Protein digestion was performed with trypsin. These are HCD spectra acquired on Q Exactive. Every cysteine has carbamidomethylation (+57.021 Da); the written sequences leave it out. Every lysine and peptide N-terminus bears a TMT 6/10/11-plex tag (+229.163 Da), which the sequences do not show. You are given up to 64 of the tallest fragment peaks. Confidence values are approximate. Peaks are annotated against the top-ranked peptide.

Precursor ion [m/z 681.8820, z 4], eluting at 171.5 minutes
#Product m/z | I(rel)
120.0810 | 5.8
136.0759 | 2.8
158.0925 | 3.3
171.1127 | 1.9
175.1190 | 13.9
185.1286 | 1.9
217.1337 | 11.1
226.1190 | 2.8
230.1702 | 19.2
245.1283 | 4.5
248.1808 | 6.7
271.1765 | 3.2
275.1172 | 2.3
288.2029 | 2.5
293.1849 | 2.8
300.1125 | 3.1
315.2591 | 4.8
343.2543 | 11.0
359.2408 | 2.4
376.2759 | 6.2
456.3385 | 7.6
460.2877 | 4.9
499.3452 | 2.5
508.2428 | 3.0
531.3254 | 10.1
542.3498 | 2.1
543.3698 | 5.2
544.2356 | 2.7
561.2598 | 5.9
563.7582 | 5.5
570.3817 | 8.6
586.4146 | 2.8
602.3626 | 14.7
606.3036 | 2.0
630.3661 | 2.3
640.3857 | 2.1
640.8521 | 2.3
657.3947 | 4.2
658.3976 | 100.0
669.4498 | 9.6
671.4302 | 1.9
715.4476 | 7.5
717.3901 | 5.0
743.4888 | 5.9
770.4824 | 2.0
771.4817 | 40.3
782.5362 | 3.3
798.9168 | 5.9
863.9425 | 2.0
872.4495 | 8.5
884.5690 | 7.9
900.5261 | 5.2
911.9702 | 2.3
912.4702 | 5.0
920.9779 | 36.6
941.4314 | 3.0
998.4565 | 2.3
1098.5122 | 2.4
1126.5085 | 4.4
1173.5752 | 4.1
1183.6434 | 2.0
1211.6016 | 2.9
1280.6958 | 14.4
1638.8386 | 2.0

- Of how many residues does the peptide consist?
  23 residues long.

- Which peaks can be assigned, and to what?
  y(1) (175.12); y(2) (288.20); y(3) (359.24); y(4) (460.29); y(5) (531.33); y(6) (602.36); y(7) (715.45); y(9) (900.53); y(12) (1183.64); y(13) (1280.70); y(13)^2 (640.85); y(15)^2 (798.92); y(16)^2 (872.45); y(17)^2 (920.98); b(1) (343.25); b(2) (456.34); b(3) (543.37); b(4) (658.40); b(5) (771.48); b(6) (884.57); y(1)-17 (158.09); y(2)-17 (271.18); y(16)-17^2 (863.94); y(17)-18^2 (911.97); y(17)-17^2 (912.47); b(4)-18 (640.39); a(1) (315.26); a(5) (743.49); int(LA) (185.13); int(PF-28) (217.13); int(PF) (245.13); int(PFCR) (561.26); F immonium (120.08); intact tag (230.17)

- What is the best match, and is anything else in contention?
  ILSDLLPFCRPGPEGQLAATALR [0.99]